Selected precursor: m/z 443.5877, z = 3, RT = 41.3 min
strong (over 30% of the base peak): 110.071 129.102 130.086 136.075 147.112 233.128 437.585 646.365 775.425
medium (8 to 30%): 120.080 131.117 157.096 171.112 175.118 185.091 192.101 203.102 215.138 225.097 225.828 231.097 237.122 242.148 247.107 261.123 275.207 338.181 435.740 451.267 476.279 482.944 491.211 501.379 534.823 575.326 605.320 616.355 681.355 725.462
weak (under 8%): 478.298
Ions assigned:
147.112  y1
275.207  y2
501.379  y4
725.462  y6
534.823  y9^2+
616.355  y10^2+
261.123  b2
491.211  b4
129.102  y1-18
130.086  y1-17
233.128  a2
437.585  precursor-18^3+
203.102  internal TE-28
225.097  internal SH
231.097  internal TE
338.181  internal LSH
451.267  internal LSHI
110.071  immonium H
136.075  immonium Y
Possible sequences: {"PYTELSHIIKK": "99%"}
Modifications: none
Elemental formula: C62H101N15O17
Backbone bonds with an ion: 7 of 10
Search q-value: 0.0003
Source protein: Histone acetyltransferase KAT2A (KAT2A, Q92830)
Location: 660-670
Termini: one end was not made by the enzyme
Residues the ladder does not order: T3-E4, S6-H7

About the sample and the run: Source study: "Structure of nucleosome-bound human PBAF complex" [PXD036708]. Taxonomy: Homo sapiens. Sample conditions: strain: Expi293F; material: purified recombinant PBAF complex bound to acetylated nucleosome; treatment: DSS cross-linking with ADP-BeF3. Peptides were generated by digestion with trypsin. The measurements used Q Exactive as the mass spectrometer and HCD for fragmentation.